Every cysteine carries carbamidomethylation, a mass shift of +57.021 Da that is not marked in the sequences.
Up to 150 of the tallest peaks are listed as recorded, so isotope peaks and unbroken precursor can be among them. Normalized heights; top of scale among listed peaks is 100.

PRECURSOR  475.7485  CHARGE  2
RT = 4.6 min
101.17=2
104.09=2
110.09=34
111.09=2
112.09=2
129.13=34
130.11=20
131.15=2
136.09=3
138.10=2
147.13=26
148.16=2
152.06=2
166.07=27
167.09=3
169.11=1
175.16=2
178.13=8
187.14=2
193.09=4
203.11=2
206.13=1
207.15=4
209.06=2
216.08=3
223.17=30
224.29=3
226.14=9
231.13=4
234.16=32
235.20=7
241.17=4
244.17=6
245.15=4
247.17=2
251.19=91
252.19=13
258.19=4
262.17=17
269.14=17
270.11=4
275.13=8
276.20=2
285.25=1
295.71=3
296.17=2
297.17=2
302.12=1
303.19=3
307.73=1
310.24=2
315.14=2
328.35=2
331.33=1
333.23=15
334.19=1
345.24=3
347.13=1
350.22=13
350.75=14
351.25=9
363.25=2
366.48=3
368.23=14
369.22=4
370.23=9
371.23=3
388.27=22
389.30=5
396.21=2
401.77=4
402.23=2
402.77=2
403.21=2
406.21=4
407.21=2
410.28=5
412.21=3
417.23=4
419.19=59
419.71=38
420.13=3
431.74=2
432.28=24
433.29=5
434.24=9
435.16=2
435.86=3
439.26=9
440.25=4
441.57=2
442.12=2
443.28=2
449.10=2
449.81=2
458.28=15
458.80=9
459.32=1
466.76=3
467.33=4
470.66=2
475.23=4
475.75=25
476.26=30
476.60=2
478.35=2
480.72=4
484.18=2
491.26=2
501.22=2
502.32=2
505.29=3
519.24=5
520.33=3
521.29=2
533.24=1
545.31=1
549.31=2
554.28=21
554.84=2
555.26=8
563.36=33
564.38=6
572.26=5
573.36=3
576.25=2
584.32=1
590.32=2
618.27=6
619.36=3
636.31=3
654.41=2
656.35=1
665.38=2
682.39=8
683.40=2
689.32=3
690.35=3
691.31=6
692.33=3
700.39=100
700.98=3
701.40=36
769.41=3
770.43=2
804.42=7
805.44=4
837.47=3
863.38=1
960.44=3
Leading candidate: LHHMVADK
ID confidence: almost certain, 99%
Not ruled out: none
PTMs: none
Bond coverage: 7 of 7
Protein match: DNA-directed RNA polymerase subunit beta (Nmar_0347, A9A459)
Protein's organism: Nitrosopumilus maritimus
Measured neutral mass: 949.482 Da
Order not shown by the fragments: none
Ion assignments: 700.39 y6, 251.19 b2, 419.19 y7++, 129.13 y1-H2O, 110.09 immonium H, 563.36 y5, 223.17 a2, 147.13 y1, 432.28 y4, 388.27 b3, 262.17 y2, 333.23 y3, 350.75 y6++, 370.23 b3-H2O, 682.39 y6-H2O, 804.42 b7, 618.27 b5, 564.38 y5 iso1, 244.17 y2-H2O, 389.30 b3 iso1, 519.24 b4, 433.29 y4 iso1, 805.44 b7 iso1, 837.47 y7, 689.32 b6, 619.36 b5 iso1

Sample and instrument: The sample under study is from Nitrosopumilus maritimus SCM1. Sample conditions: strain: SCM1; material: whole cells; medium: trace metal clean medium with 1 mM ammonia. Proteolysis was carried out with trypsin. Instrument = Orbitrap Fusion. Fragment m/z values are accurate only to about 0.5.